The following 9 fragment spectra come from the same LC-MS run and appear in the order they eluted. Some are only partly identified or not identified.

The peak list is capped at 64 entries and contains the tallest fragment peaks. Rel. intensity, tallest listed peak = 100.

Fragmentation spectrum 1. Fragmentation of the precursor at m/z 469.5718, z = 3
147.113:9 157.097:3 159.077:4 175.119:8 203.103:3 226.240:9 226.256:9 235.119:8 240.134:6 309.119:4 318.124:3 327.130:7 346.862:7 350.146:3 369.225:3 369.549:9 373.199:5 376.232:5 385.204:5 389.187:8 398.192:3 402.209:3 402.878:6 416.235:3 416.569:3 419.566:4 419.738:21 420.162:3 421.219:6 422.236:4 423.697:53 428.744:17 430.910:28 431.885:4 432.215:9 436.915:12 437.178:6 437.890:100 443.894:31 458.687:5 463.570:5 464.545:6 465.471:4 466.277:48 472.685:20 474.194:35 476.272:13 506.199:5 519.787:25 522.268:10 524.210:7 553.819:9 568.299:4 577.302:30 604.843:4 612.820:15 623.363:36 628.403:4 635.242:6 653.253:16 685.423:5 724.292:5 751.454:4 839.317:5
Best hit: TTSKS[Phospho]HGPLTAVK
Certainty: possible, 50%
Next best: TTS[Phospho]KSHGPLTAVK [unlikely, 35%]
Annotation (best match): y1 147.113, b2 203.103, y10³⁺ 373.199, y11³⁺ 402.209, precursor-H3PO4³⁺ 436.915, precursor-H2O³⁺ 463.570, y11-H3PO4²⁺ 553.819, y6 628.403, y7 685.423

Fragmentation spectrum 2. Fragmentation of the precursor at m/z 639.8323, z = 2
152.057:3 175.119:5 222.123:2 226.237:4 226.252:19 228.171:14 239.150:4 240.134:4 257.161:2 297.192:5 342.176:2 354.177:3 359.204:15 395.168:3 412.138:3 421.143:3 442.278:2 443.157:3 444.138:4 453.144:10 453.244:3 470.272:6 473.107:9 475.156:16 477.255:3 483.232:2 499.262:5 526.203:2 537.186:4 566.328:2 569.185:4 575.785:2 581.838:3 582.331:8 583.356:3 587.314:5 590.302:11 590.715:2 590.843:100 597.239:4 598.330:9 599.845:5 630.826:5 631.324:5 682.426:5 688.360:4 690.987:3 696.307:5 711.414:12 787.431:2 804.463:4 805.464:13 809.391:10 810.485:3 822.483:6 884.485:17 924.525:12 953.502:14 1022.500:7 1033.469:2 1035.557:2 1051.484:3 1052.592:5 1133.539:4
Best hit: KQNVIVAS[Phospho]PSR
Certainty: confident, 99%
Annotation: y1 175.119, b2-H2O 239.150, b2-NH3 240.134, b2 257.161, y3-NH3 342.176, b3-NH3 354.177, y3 359.204, a4 442.278, b4-NH3 453.244, b4 470.272, y5-H3PO4 499.262, y4 526.203, b5-NH3 566.328, y10²⁺ 575.785, b5 583.356, precursor-H3PO4²⁺ 590.843, y5 597.239, y6-H3PO4 598.330, precursor-H2O²⁺ 630.826, precursor-NH3²⁺ 631.324, b6 682.426, y6 696.307, y7-H3PO4 711.414, y7 809.391, y8-H3PO4 810.485, b8-H3PO4 822.483, y9-H3PO4 924.525, y9 1022.500, y10-H3PO4 1052.592, y10-NH3 1133.539

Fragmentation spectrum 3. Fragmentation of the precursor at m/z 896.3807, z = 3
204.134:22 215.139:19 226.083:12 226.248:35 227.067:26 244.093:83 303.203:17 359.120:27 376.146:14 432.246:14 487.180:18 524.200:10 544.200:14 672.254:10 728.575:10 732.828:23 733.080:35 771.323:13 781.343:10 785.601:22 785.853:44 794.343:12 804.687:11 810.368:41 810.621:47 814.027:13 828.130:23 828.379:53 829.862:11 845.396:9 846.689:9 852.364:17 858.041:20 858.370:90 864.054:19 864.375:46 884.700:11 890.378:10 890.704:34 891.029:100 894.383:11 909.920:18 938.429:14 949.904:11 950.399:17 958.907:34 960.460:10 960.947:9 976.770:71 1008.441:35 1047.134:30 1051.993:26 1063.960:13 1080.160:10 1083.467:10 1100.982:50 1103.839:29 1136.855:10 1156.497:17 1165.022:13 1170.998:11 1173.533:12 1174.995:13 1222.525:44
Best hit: DQDQGQVEEASM[Oxidation]ENQRNS[Phospho]IEVGK
Certainty: likely, 70%
Next best: DQDQGQVEEAS[Phospho]M[Oxidation]ENQRNSIEVGK [unlikely, 30%]
Annotation (best match): y2 204.134, b2-H2O 226.083, b2-NH3 227.067, b2 244.093, y3 303.203, b3 359.120, y4 432.246, b4 487.180, b5 544.200, b6 672.254, b7 771.323, y13²⁺ 794.343, y14²⁺ 829.862, y15-H3PO4²⁺ 845.396, y22³⁺ 858.041, precursor-H2O³⁺ 890.378, precursor-NH3³⁺ 890.704, y15²⁺ 894.383, y16-H3PO4²⁺ 909.920, y16-H2O²⁺ 949.904, y16-NH3²⁺ 950.399, y16²⁺ 958.907, y17²⁺ 1008.441, y19-H3PO4²⁺ 1051.993, y18-NH3²⁺ 1063.960, y19²⁺ 1100.982, y20-NH3²⁺ 1156.497, y21-H3PO4²⁺ 1173.533, y21²⁺ 1222.525

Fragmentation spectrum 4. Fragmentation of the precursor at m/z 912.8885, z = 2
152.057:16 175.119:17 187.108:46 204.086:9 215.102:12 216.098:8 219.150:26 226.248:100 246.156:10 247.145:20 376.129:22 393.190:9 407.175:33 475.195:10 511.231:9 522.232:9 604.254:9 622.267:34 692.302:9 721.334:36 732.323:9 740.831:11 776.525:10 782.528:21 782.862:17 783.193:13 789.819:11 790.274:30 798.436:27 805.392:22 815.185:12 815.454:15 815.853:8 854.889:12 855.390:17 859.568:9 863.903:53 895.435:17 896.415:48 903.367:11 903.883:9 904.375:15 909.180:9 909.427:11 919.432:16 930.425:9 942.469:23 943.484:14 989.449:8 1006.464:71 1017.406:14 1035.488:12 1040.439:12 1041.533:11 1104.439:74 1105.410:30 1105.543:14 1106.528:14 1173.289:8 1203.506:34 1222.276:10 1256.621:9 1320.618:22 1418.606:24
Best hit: VFC[Carbamidomethyl]SQVSNLST[Phospho]EM[Oxidation]AR
Certainty: possible, 55%
Next best: VFC[Carbamidomethyl]SQVSNLS[Phospho]TEM[Oxidation]AR [possible, 45%]
Annotation (best match): y1 175.119, internal VS 187.108, internal SQ 216.098, a2 219.150, y2 246.156, b2 247.145, internal C[Carbamidomethyl]SQ 376.129, y3 393.190, b3 407.175, internal C[Carbamidomethyl]SQV 475.195, y4 522.232, b5-H2O 604.254, b5 622.267, y6-H3PO4 692.302, b6 721.334, y13-H3PO4²⁺ 740.831, y13²⁺ 789.819, y6 790.274, y7-H3PO4 805.392, precursor-H3PO4²⁺ 863.903, y7 903.367, precursor-H2O²⁺ 903.883, precursor-NH3²⁺ 904.375, y8-H3PO4 919.432, y9-H3PO4 1006.464, y8 1017.406, b9 1035.488, y9-CH4SO 1040.439, y9 1104.439, y10-H3PO4 1105.543, y10 1203.506, y12-H3PO4 1320.618, y12 1418.606

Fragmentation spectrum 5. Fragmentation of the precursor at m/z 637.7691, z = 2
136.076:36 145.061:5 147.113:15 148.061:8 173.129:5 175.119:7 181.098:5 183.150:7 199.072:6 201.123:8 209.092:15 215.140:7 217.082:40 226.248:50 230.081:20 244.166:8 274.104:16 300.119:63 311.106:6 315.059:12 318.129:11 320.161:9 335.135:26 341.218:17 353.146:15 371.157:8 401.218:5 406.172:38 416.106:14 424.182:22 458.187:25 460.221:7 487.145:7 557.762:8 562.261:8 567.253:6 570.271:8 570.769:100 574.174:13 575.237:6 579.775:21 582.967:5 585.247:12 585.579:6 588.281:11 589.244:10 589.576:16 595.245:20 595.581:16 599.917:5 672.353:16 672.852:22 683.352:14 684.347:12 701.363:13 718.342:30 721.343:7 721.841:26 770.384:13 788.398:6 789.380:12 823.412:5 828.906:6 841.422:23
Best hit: QPGSAFISATS[Phospho]E
Certainty: confident, 98%
Annotation: y1 148.061, b2-NH3 209.092, y2-H3PO4 217.082, y2 315.059, y3-H3PO4 318.129, b4-NH3 353.146, y3 416.106, b5-NH3 424.182, internal PGSAF 460.221, y4 487.145, b6-H2O 570.271, y5 574.174, b6 588.281, b7-H2O 683.352, b7 701.363, b8-H2O 770.384, b8 788.398, b9-H2O 841.422

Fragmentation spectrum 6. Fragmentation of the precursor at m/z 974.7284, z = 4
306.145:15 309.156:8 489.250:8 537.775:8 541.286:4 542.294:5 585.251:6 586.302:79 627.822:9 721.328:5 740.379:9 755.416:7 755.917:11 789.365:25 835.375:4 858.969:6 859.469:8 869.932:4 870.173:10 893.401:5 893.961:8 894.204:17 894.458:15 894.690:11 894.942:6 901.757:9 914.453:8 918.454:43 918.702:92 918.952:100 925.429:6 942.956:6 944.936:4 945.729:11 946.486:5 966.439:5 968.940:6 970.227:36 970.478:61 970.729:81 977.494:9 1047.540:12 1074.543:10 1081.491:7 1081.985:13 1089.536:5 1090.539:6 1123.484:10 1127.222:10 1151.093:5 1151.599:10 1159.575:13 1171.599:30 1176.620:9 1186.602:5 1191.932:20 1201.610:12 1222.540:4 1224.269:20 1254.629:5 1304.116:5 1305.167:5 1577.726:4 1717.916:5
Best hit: QPPPPPPRPQTPPTFVPEETQPQT[Phospho]PPPPNQHQTR
Certainty: probable, 90%
Annotation: b3-NH3 306.145, internal PPN 309.156, y8²⁺ 489.250, y9²⁺ 537.775, y4 541.286, internal PPTFV 542.294, internal PEETQ 585.251, y10²⁺ 586.302, y11-H3PO4²⁺ 627.822, y18³⁺ 721.328, y13-H3PO4²⁺ 740.379, y13²⁺ 789.365, b16-H2O²⁺ 858.969, b16-NH3²⁺ 859.469, y23³⁺ 901.757, y32⁴⁺ 918.454, y32⁴⁺ 13C 918.702, y32⁴⁺ 13C2 918.952, precursor-H2O⁴⁺ 970.227, precursor-NH3⁴⁺ 970.478, precursor-NH3⁴⁺ 13C 970.729, y8 977.494, y9 1074.543, y18²⁺ 1081.491, y18²⁺ 13C 1081.985, y29³⁺ 1127.222, b21-H2O²⁺ 1151.093, b21-H2O²⁺ 13C 1151.599, y30³⁺ 1159.575, y10 1171.599, b11-NH3 1176.620, y32³⁺ 1224.269, y11-H3PO4 1254.629, y13 1577.726, b16-NH3 1717.916

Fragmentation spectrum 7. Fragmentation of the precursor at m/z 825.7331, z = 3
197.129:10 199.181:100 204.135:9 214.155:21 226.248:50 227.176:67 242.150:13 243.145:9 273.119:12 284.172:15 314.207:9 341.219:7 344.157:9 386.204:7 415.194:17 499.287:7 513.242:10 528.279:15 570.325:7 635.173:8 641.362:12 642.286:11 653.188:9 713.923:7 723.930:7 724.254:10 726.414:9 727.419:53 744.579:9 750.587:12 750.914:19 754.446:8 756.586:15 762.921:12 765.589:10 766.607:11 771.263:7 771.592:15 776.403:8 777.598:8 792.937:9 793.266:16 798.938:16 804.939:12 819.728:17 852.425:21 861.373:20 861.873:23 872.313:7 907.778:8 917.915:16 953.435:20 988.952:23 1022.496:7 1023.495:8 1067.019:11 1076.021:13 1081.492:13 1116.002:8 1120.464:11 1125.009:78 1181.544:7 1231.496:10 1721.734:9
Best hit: ILSGQAAIGSETVQTS[Phospho]PIENDHK
Certainty: probable, 90%
Next best: ILSGQAAIGSETVQT[Phospho]SPIENDHK [unlikely, 5%]
Annotation (best match): a2 199.181, b2 227.176, internal AIG 242.150, internal SGQ 273.119, y2 284.172, b3 314.207, internal SGQA 344.157, internal LSGQ 386.204, b5 499.287, y4 513.242, b6 570.325, b7 641.362, y5 642.286, b8 754.446, precursor-H2O³⁺ 819.728, y7 852.425, y15²⁺ 861.373, y15²⁺ 13C 861.873, y16²⁺ 917.915, y17²⁺ 953.435, y18²⁺ 988.952, y9-H3PO4 1022.496, y9-H3PO4 13C 1023.495, y21-H3PO4²⁺ 1076.021, y20²⁺ 1081.492, y21-H2O²⁺ 1116.002, y9 1120.464, y21²⁺ 1125.009, y22²⁺ 1181.544, y10-NH3 1231.496, y15 1721.734

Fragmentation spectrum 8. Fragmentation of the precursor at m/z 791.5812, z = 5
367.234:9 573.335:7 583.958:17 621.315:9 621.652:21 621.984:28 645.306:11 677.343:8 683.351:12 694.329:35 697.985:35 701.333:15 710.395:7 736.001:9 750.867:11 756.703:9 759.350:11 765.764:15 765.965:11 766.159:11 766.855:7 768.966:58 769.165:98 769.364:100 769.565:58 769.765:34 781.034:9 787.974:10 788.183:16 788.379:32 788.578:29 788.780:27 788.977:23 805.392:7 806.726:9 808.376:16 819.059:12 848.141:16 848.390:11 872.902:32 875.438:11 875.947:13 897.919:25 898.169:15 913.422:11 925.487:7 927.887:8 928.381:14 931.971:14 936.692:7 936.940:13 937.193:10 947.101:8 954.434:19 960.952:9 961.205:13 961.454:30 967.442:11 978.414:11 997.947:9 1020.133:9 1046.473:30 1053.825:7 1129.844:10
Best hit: IPGVTVTEVGYTHGISHNPSYEDVC[Carbamidomethyl]TNTTNHAEVVR
Certainty: probable, 90%
Annotation: b4 367.234, y5 573.335, y11²⁺ 621.315, b18³⁺ 621.652, b18³⁺ 13C 621.984, y18³⁺ 697.985, y12²⁺ 701.333, y6 710.395, y19³⁺ 736.001, y13²⁺ 750.867, y35⁵⁺ 768.966, y35⁵⁺ 13C 769.165, y35⁵⁺ 13C2 769.364, y35⁵⁺ 13C3 769.565, precursor-H2O⁵⁺ 787.974, precursor-NH3⁵⁺ 788.183, precursor-NH3⁵⁺ 13C 788.379, precursor-NH3⁵⁺ 13C2 788.578, precursor-NH3⁵⁺ 13C3 788.780, y14²⁺ 808.376, y22³⁺ 848.390, y15²⁺ 872.902, y8 925.487, b18²⁺ 931.971, y16²⁺ 954.434, y17²⁺ 997.947, y27³⁺ 1020.133, y18²⁺ 1046.473, y30³⁺ 1129.844

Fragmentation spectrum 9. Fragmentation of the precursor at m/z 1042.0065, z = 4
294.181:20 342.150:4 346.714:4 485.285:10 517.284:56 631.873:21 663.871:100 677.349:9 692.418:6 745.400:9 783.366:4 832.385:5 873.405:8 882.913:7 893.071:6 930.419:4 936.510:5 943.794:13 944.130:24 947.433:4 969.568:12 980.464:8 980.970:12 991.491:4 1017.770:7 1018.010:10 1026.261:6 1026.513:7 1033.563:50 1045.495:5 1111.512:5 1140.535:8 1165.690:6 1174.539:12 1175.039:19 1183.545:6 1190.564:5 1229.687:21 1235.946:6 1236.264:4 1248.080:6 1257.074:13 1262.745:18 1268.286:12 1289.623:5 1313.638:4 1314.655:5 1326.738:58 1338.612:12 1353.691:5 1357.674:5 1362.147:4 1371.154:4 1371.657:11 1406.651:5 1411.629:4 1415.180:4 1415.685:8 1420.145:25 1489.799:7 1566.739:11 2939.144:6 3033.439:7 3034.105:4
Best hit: SFKPS[Phospho]PSATRPQSPQSPVFDGSFYYPPVPPM[Oxidation]PGLHIR
Certainty: possible, 55%
Next best: SFKPSPSATRPQS[Phospho]PQSPVFDGSFYYPPVPPM[Oxidation]PGLHIR [unlikely, 20%]; SFKPSPS[Phospho]ATRPQSPQSPVFDGSFYYPPVPPM[Oxidation]PGLHIR [unlikely, 5%]
Annotation (best match): internal PPV 294.181, internal PPM[Oxidation] 342.150, y6²⁺ 346.714, y9-CH4SO²⁺ 485.285, y9²⁺ 517.284, y12-CH4SO²⁺ 631.873, y12²⁺ 663.871, b13-H3PO4²⁺ 677.349, y6 692.418, y13²⁺ 745.400, b16-H2O²⁺ 873.405, y8 936.510, y9-CH4SO 969.568, b18²⁺ 980.464, b18²⁺ 13C 980.970, y9 1033.563, b19-NH3²⁺ 1045.495, b20²⁺ 1111.512, y11-CH4SO 1165.690, b22-H2O²⁺ 1174.539, b22-NH3²⁺ 1175.039, b22²⁺ 1183.545, y11 1229.687, b23-H2O²⁺ 1248.080, b23²⁺ 1257.074, y12-CH4SO 1262.745, y34³⁺ 1268.286, b24-H3PO4²⁺ 1289.623, y12 1326.738, b24²⁺ 1338.612, b13-H3PO4 1353.691, y24²⁺ 1357.674, b25-H3PO4²⁺ 1371.154, b25-H3PO4²⁺ 13C 1371.657, b25-NH3²⁺ 1411.629, b25²⁺ 1420.145, y13 1489.799, b28²⁺ 1566.739

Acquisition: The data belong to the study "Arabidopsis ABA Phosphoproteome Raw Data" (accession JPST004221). The biological material was derived from Arabidopsis thaliana. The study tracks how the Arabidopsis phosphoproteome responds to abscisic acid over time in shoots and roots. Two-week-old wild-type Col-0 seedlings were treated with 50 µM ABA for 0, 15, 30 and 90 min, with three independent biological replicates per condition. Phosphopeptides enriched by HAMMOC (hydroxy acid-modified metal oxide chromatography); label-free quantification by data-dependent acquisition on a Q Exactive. Sample details: strain: Col-0; genotype: wild type; material: shoot; treatment: abscisic acid (ABA); dose: 50 µM; time: 90 min; extract: phosphopeptide enrichment (HAMMOC). The enzyme used for digestion was trypsin. The fragmentation method was HCD, and the measurements were made on Q Exactive.